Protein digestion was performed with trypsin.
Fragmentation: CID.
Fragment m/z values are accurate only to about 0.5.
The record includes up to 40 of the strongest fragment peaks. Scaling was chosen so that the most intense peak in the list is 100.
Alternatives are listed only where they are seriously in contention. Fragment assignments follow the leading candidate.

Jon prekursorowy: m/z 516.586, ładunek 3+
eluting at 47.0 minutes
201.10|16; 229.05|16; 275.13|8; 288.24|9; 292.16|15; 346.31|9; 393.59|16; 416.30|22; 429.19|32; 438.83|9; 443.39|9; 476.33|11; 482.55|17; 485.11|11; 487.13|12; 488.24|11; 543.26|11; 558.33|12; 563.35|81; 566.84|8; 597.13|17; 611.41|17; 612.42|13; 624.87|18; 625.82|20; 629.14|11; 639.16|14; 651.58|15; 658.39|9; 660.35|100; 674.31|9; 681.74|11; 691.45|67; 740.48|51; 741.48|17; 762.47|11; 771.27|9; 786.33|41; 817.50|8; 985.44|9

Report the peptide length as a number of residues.
Length: 13 residues.

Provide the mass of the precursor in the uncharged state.
1546.736 Da = 3 × (m/z − 1.00728).

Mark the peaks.
660.35: y11^2+
563.35: y4
691.45: y5
786.33: b7
429.19: b8^2+
416.30: y3
624.87: y10^2+
229.05: b2
201.10: a2
393.59: b7^2+
543.26: b5
762.47: y6
985.44: b9
288.24: y2
346.31: y5^2+
566.84: b10^2+

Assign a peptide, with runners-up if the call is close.
DIANENEAQFQIR
Estimated probability: 0.99

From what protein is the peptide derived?
AP-1 complex subunit beta-1 (Ap1b1, O35643, Mus musculus), residues 849 to 861.

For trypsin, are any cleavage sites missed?
It has none.

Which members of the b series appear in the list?
b2, b5, b7, b8, b9 and b10.